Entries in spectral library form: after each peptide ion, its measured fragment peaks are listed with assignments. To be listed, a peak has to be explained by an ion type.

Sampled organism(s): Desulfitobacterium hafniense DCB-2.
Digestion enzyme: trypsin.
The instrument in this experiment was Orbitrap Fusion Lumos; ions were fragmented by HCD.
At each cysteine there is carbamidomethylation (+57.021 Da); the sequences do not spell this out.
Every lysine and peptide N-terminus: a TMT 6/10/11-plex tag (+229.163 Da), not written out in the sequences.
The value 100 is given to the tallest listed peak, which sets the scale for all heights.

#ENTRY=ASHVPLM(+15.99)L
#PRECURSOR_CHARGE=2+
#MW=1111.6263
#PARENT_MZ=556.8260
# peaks
110.072: 9 immonium H
169.135: 3 internal VP-CO
183.151: 24 internal PL-CO
197.130: 3 internal VP
211.146: 20 internal PL
215.141: 16 y2-CH4SO
225.100: 1 internal SH
230.172: 8 cleaved tag
261.129: 7 y2-H2O
273.215: 4 a1
279.140: 23 y2
301.210: 8 b1
312.690: 16 b4++
328.226: 4 y3-CH4SO
358.183: 13 internal PLM(+15.99)
360.248: 4 a2
361.217: 7 b5++
370.232: 3 b2-H2O
388.243: 24 b2
392.225: 3 y3
417.759: 5 b6++
425.279: 8 y4-CH4SO
489.278: 7 y4
497.308: 31 a3
507.292: 10 b3-H2O
525.303: 100 b3
596.377: 17 a4
624.372: 48 b4
721.423: 1 b5
806.514: 1 a6
834.509: 1 b6
Reliability: secure

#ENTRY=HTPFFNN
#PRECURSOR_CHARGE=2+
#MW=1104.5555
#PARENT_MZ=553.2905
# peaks
110.072: 5 immonium H
120.082: 66 immonium F
133.062: 20 y1
217.136: 29 internal PF-CO
229.096: 4 y2-H2O
230.080: 19 y2-NH3
230.173: 35 cleaved tag
245.131: 14 internal PF
247.106: 15 y2
262.121: 10 internal FN
339.238: 16 a1
347.701: 8 b4-H2O++
356.707: 19 b4++
367.233: 61 b1
377.150: 4 y3-NH3
392.201: 3 internal PFF
440.287: 16 a2
450.272: 23 b2-H2O
468.282: 100 b2
478.751: 5 b6-NH3++
547.326: 6 b3-H2O
565.336: 5 b3
684.411: 38 a4
694.395: 7 b4-H2O
712.406: 57 b4
831.481: 18 a5
859.476: 8 b5
Reliability: secure